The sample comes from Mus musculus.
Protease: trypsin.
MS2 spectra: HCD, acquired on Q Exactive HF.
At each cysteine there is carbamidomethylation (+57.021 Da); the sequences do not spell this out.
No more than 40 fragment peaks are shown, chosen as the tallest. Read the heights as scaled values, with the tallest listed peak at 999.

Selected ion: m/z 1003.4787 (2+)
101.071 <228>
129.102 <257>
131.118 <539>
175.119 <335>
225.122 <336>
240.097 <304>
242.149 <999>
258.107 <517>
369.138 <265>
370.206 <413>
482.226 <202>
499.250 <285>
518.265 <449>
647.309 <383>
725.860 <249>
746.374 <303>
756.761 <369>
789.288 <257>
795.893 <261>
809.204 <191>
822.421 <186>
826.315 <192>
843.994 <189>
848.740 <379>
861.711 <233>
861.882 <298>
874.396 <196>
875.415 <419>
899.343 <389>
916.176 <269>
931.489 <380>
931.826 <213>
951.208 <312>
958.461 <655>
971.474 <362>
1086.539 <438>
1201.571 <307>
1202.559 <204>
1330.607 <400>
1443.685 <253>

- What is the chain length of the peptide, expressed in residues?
  16 amino acid residues.

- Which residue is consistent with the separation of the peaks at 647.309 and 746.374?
  The gap comes to 99.065. The residue that fits is valine (V), residue mass 99.068.

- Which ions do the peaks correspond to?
  175.119: y1, 518.265: y4, 647.309: y5, 746.374: y6, 875.415: y7, 242.149: b2, 370.206: b3, 499.250: b4, 958.461: y8-CH4SO, 1201.571: y10-CH4SO, 874.396: y14-NH3^2+, 225.122: b2-NH3, 482.226: b4-NH3, 971.474: precursor-CH4SO^2+, 101.071: immonium Q

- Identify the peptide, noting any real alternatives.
  LQQELEDKM(+15.99)EVEQQSR
Estimated confidence: high

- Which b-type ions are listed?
  b2, b3 and b4.

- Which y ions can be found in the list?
  y1, y4, y5, y6 and y7.